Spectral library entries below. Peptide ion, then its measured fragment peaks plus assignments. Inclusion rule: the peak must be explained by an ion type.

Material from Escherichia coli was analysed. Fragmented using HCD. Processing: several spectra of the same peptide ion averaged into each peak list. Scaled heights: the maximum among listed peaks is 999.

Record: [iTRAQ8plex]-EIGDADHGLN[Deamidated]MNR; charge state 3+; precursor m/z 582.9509
- 110.072 | 999 "immonium H"
- 420.204 | 263 "y3"
- 434.255 | 251 "b1"
- 175.120 | 200 "y1"
- 705.339 | 187 "y6"
- 305.211 | 142 "intact tag"
- 535.233 | 139 "y4"
- 905.455 | 131 "b6"
- 719.388 | 106 "b4"
- 421.703 | 61 "y7(2+)"
- 272.137 | 57 "y2-NH3"
- 648.317 | 54 "y5"
- 547.338 | 47 "b2"
- 102.056 | 42 "immonium E"
- 104.054 | 42 "immonium M"
- 842.394 | 40 "y7"
- 550.271 | 40 "b8(2+)"
- 158.094 | 39 "y1-NH3"
- 521.760 | 35 "b7(2+)"
ID confidence: confident, 98%

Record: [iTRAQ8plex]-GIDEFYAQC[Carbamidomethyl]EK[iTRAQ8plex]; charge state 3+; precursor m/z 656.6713
- 136.077 | 999 "immonium Y"
- 719.391 | 455 "b4"
- 866.461 | 379 "b5"
- 451.319 | 328 "y1"
- 590.348 | 243 "b3"
- 740.394 | 168 "y3"
- 362.234 | 129 "b1"
- 101.072 | 127 "immonium Q"
- 580.363 | 125 "y2"
- 475.319 | 116 "b2"
- 305.212 | 108 "intact tag"
- 838.466 | 96 "a5"
- 1029.526 | 93 "b6"
- 102.056 | 91 "immonium E"
- 133.044 | 77 "immonium C(cam)"
- 200.105 | 74 "internal AQ"
- 245.079 | 63 "internal DE"
- 851.429 | 61 "y4-NH3"
- 425.725 | 58 "y4-H2O(2+)"
- 691.397 | 55 "a4"
- 562.353 | 52 "a3"
- 207.114 | 50 "internal YA-CO"
- 939.494 | 46 "y5"
- 447.328 | 42 "a2"
- 1001.530 | 40 "a6"
- 1100.561 | 38 "b7"
- 235.108 | 34 "internal YA"
ID confidence: confident, 99%

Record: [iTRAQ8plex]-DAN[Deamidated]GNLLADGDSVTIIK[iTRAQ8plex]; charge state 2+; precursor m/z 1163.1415
- 606.306 | 999 "b3"
- 420.240 | 894 "b1"
- 451.319 | 795 "y1"
- 564.405 | 346 "y2"
- 890.459 | 291 "b6"
- 1189.604 | 263 "b9"
- 777.371 | 259 "b5"
- 305.212 | 197 "intact tag"
- 778.533 | 168 "y4"
- 1074.577 | 159 "b8"
- 1136.683 | 137 "y8"
- 964.637 | 132 "y6"
- 1361.659 | 129 "b11"
- 677.487 | 129 "y3"
- 663.322 | 128 "b4"
- 778.362 | 100 "b5 isotope"
- 1719.978 | 82 "y14"
- 1322.761 | 79 "y10"
- 862.462 | 74 "a6"
- 1630.783 | 71 "b14-H2O"
- 1154.629 | 64 "prec-NH3(2+)"
- 1251.701 | 57 "y9"
- 1449.672 | 54 "b12 isotope"
- 1448.664 | 53 "b12"
- 463.280 | 49 "a2"
- 1547.736 | 43 "b13"
- 1323.747 | 41 "y10 isotope"
- 359.122 | 39 "internal ADGD"
ID confidence: confident, 99%